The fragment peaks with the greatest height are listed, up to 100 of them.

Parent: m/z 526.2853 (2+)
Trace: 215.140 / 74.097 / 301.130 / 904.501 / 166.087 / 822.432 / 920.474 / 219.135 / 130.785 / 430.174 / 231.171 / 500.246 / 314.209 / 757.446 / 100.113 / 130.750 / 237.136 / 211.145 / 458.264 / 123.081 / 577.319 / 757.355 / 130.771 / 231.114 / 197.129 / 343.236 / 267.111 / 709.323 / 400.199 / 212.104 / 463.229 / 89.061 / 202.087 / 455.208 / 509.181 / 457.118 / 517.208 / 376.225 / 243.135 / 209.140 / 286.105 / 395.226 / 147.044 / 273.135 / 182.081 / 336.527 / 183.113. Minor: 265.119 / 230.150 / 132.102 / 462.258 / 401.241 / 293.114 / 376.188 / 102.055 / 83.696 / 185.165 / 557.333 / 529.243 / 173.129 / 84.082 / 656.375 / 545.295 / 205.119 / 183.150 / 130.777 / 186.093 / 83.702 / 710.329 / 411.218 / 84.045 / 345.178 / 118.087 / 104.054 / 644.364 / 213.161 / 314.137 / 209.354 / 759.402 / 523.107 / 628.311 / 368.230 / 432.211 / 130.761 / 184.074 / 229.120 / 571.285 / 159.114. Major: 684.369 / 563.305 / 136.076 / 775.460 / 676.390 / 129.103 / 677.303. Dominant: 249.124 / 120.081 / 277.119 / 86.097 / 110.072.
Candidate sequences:
#1 FEVITKDSL 0.85
#2 FEVLSSKEI 0.15
Different peptides fit this precursor.
Precursor mass error: -3.5 ppm; Explained intensity: 53%; Backbone bonds with an ion: 7 of 8; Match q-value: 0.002; From protein: Endoplasmic reticulum aminopeptidase 2 (ERAP2, Q6P179)
Matched peaks (best match): immonium E-H2O = 84.045, immonium K-NH3 = 84.082, immonium L/I = 86.097, immonium E = 102.055, immonium F = 120.081, y1 = 132.102, int. VI-CO = 185.165, int. IT-H2O = 197.129, int. VI = 213.161, int. IT = 215.140, y2 = 219.135, int. EV = 229.120, int. TK = 230.150, a2 = 249.124, b2 = 277.119, int. VIT = 314.209, int. ITK = 343.236, int. TKD = 345.178, b3 = 376.188, int. TKDS = 432.211, int. ITKD = 458.264, y4 = 462.258, y5-H2O = 545.295, y5 = 563.305, y6 = 676.390, y7-H2O = 757.446, y7 = 775.460, y8 = 904.501, b8 = 920.474

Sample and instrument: The sample was obtained from Homo sapiens. The study sought tumor-specific antigens for an anti-leukemia vaccine by deep profiling of MHC class I-presented peptides from primary acute myeloid leukemia samples of 19 patients. Immunopeptidomes were searched against personalized canonical proteomes derived from each patient's RNA sequencing. One patient sample was expanded as a xenograft tumor in immunodeficient mice. Sample details: material: leukemic blasts; clinical group: acute myeloid leukemia; extract: MHC class I peptides. The peptides were not produced by a protease digestion step. MS/MS acquired on Q Exactive HF.